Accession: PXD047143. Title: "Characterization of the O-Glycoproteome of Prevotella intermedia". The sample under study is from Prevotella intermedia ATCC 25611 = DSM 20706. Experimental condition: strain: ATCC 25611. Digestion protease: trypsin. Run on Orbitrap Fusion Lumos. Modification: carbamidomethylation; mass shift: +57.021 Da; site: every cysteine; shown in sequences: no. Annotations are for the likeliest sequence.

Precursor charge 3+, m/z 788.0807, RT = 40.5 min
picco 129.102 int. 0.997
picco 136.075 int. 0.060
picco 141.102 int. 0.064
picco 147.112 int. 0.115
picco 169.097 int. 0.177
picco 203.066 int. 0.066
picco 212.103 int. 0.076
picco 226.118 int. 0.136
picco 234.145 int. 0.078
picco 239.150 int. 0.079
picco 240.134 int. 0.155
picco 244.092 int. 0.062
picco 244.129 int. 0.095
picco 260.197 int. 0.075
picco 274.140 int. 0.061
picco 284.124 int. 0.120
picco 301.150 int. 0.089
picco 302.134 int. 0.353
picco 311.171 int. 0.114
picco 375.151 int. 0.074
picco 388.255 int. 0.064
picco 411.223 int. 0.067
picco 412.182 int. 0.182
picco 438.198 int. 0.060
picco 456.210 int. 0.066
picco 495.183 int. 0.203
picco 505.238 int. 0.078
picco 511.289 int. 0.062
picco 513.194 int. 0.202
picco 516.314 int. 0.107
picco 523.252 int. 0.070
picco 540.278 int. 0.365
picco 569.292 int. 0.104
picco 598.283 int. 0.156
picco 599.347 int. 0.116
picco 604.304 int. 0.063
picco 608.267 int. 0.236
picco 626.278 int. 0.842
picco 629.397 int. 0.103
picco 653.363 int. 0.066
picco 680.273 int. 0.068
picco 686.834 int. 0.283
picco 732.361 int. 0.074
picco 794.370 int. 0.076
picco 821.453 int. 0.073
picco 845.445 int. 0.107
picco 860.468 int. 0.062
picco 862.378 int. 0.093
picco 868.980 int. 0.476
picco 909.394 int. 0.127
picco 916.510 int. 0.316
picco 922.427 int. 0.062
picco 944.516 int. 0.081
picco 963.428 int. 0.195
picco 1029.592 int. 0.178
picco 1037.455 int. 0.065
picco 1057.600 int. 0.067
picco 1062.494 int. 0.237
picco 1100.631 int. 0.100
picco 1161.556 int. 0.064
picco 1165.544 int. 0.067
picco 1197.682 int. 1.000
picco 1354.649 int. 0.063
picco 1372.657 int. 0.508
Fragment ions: [(147.112, "y1+"), (260.197, "y2+"), (388.255, "y3+"), (516.314, "y4+"), (629.397, "y5+"), (916.510, "y8+"), (1029.592, "y9+"), (1100.631, "y10+"), (1197.682, "y11+"), (599.347, "y11++"), (868.980, "y16++"), (513.194, "b5+"), (626.278, "b6+"), (794.370, "b8+"), (909.394, "b9+"), (1037.455, "b10+"), (1165.544, "b11+"), (129.102, "y1-H2O+"), (860.468, "y16-NH3++"), (495.183, "b5-H2O+"), (608.267, "b6-H2O+"), (598.283, "a6+"), (141.102, "PA-CO internal"), (169.097, "PA internal"), (244.092, "DQ internal"), (244.129, "DK internal"), (284.124, "PAD internal"), (301.150, "GDK internal"), (411.223, "PAIE internal"), (412.182, "PADQ internal"), (540.278, "PADQK internal"), (569.292, "PAIESA internal")]
Rank 1: DN[Ammonia-loss]GDKIPADQKPAIESALQQLK (prob. 0.70); or something else (prob. 0.30)
Observed mass: 2361.220 Da